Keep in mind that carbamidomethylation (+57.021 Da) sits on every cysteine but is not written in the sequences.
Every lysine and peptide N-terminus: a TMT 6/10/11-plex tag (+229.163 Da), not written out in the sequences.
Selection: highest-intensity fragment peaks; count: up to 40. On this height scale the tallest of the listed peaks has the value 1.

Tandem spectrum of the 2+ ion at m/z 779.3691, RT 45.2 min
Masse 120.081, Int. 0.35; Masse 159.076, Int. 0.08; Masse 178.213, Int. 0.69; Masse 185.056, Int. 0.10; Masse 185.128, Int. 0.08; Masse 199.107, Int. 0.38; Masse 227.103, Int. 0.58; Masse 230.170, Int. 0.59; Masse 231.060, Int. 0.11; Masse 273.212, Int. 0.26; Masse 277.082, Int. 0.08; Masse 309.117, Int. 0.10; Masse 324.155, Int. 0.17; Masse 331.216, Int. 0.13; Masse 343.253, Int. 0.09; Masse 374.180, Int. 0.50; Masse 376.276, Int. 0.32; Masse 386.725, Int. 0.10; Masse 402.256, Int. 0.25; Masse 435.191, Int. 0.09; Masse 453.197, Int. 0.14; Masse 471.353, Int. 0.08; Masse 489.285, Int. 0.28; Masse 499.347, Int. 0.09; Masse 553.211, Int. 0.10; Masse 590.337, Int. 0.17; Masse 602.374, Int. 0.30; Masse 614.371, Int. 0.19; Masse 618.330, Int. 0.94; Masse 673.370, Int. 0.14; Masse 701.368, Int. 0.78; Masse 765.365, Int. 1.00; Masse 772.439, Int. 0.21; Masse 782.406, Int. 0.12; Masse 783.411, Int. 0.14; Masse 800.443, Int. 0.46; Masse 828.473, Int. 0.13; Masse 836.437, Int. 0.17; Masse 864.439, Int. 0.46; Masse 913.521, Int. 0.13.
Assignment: TASEM(+15.99)VLADDNF [firm, 99%]
Modified residues: oxidation on M5
Elemental formula: C63[13C]4H105N14[15N]O25S
Theoretical neutral mass: 1556.7231 Da
Intensity explained: 47%
Cleavages seen: 6 of 11
Order taken from the database: L7-F12
Ions assigned:
120.081,F immonium
230.170,tag ion
331.216,b1+
402.256,b2+
489.285,b3+
590.337,a4+
618.330,b4+
701.368,b5-CH4SO+
765.365,b5+
836.437,a6+
864.439,b6+
913.521,b7-CH4SO+

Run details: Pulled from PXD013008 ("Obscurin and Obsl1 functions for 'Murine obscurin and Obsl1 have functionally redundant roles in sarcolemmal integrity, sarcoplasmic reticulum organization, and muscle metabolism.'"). The sample was prepared from Mus musculus. The study asks what unique and redundant roles obscurin and its homolog Obsl1 play in skeletal muscle, using obscurin knockout, muscle-specific Obsl1 knockout and double knockout mice. Tibialis anterior and soleus muscle proteomes were compared between control and knockout genotypes using isobaric labelling with all genotypes multiplexed in one set per muscle. The sample: run type: fraction series; material: tibialis anterior muscle. Digestion of the proteins employed trypsin. Instrument: LTQ Orbitrap Elite, HCD.